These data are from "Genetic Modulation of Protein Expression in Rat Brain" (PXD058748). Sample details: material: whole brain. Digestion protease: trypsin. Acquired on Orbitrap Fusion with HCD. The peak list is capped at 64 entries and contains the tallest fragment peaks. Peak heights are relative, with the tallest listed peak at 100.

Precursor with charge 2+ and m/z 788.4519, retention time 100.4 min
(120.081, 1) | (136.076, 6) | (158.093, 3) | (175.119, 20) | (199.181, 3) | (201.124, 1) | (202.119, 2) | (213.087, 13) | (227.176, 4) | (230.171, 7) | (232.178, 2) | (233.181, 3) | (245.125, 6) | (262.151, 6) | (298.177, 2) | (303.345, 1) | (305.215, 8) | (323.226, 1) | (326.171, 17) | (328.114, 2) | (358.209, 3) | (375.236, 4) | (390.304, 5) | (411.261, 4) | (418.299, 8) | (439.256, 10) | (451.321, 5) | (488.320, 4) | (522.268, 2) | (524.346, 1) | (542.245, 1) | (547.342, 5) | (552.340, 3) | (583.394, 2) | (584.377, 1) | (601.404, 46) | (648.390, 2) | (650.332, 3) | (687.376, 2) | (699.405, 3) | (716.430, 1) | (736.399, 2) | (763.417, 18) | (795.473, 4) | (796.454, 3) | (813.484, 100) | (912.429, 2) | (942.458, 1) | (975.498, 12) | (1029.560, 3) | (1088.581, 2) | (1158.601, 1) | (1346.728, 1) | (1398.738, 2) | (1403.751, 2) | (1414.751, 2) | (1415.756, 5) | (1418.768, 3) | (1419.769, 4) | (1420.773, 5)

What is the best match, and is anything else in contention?
[TMTpro]-LETDPDIIISR
Chance of being right: 99%

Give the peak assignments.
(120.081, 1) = unknown | (136.076, 6) = unknown | (158.093, 3) = y1-NH3 | (175.119, 20) = y1 | (199.181, 3) = II-CO internal | (201.124, 1) = IS internal | (202.119, 2) = unknown | (213.087, 13) = DP internal | (227.176, 4) = II internal | (230.171, 7) = unknown | (232.178, 2) = unknown | (233.181, 3) = unknown | (245.125, 6) = y2-NH3 | (262.151, 6) = y2 | (298.177, 2) = unknown | (303.345, 1) = unknown | (305.215, 8) = intact tag | (323.226, 1) = unknown | (326.171, 17) = PDI internal | (328.114, 2) = DPD internal | (358.209, 3) = y3-NH3 | (375.236, 4) = y3 | (390.304, 5) = a1 | (411.261, 4) = unknown | (418.299, 8) = b1 | (439.256, 10) = PDII internal | (451.321, 5) = unknown | (488.320, 4) = y4 | (522.268, 2) = unknown | (524.346, 1) = unknown | (542.245, 1) = unknown | (547.342, 5) = b2 | (552.340, 3) = PDIII internal | (583.394, 2) = y5-H2O | (584.377, 1) = y5-NH3 | (601.404, 46) = y5 | (648.390, 2) = b3 | (650.332, 3) = unknown | (687.376, 2) = unknown | (699.405, 3) = y6-NH3 | (716.430, 1) = y6 | (736.399, 2) = unknown | (763.417, 18) = b4 | (795.473, 4) = y7-H2O | (796.454, 3) = y7-NH3 | (813.484, 100) = y7 | (912.429, 2) = unknown | (942.458, 1) = unknown | (975.498, 12) = b6 | (1029.560, 3) = y9 | (1088.581, 2) = b7 | (1158.601, 1) = y10 | (1346.728, 1) = unknown | (1398.738, 2) = unknown | (1403.751, 2) = unknown | (1414.751, 2) = unknown | (1415.756, 5) = unknown | (1418.768, 3) = unknown | (1419.769, 4) = unknown | (1420.773, 5) = unknown

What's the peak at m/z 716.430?
It is y6 at m/z 716.430: the last 6 residues (DIIISR), charge 1+.

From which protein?
Phosphopantothenate--cysteine ligase (Ppcs, D4A6X7), residues 232 to 242.

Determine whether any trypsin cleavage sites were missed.
No.

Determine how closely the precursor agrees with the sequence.
The theoretical value, m/z 788.4493, yields a relative error of +3.3 ppm.